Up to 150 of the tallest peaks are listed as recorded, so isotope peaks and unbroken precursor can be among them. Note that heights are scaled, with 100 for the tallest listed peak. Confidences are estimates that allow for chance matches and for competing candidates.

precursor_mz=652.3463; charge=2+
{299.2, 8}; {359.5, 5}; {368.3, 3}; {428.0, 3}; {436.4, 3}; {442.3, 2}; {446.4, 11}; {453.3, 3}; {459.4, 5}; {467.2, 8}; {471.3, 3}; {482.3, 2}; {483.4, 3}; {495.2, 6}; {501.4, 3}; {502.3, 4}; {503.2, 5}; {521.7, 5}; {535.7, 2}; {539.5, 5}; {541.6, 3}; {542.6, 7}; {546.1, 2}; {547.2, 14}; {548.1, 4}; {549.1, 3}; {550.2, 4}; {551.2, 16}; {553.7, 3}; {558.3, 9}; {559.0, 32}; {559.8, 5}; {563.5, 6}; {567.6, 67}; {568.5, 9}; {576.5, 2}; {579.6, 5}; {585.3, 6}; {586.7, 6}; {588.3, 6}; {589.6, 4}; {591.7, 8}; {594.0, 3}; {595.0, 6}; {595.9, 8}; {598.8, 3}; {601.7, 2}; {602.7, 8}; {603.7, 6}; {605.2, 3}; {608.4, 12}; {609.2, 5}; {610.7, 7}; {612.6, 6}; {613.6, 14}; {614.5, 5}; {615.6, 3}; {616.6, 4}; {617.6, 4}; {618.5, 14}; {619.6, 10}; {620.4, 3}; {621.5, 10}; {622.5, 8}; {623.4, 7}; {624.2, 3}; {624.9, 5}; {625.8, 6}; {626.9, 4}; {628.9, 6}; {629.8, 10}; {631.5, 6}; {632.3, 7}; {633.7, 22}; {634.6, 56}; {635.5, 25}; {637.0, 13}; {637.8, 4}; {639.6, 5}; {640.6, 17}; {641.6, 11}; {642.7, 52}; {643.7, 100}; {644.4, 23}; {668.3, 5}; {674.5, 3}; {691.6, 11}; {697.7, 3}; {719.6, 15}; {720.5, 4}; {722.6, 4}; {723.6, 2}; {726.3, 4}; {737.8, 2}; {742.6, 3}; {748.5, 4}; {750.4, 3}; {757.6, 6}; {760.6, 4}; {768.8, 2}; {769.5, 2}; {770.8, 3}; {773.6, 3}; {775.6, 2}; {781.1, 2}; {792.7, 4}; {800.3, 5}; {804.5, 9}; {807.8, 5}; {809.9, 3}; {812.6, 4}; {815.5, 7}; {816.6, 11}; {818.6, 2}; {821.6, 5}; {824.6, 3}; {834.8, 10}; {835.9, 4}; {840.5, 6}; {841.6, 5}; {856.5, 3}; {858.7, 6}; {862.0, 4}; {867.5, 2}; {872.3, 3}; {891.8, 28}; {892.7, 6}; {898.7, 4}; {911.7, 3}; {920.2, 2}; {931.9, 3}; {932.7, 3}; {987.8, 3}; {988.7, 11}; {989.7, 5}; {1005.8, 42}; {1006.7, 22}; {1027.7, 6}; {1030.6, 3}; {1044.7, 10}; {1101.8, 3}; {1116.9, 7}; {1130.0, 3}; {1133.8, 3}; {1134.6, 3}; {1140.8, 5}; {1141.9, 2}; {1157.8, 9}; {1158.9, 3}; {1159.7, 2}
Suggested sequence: GLQNGDTATSVIK, 99%
Formula: C54H94N16O21 | Monoisotopic mass: 1302.6779 Da | Precursor error: +0.1 ppm | Share of listed intensity explained: 33% | Measured neutral mass: 1302.678 Da | Order taken from the database: G1-L2
Peak assignments: y3 (359.5), y4 (446.4), y11++ (567.6), y6 (618.5), parent-H2O++ (643.7), y7 (719.6), y7 isotope (720.5), b8 (757.6), y8-H2O (816.6), y8 (834.8), y8 isotope (835.9), b9-H2O (840.5), b9 (858.7), y9 (891.8), y9 isotope (892.7), y10-NH3 (988.7), y10-NH3 isotope (989.7), y10 (1005.8), y10 isotope (1006.7), b11 (1044.7), y11 (1133.8), y11 isotope (1134.6), b12 (1157.8), b12 isotope (1158.9)

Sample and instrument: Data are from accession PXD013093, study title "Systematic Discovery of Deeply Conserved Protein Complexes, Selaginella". Source organism: Selaginella moellendorffii. Conditions of this sample: run type: fraction series; material: green tissue; extract: native protein extract, size exclusion chromatography; fraction: SEC fraction 06. The protein sample was treated with trypsin for digestion. MS used: Orbitrap Fusion Lumos. MS2 resolution: low (0.5 m/z tolerance).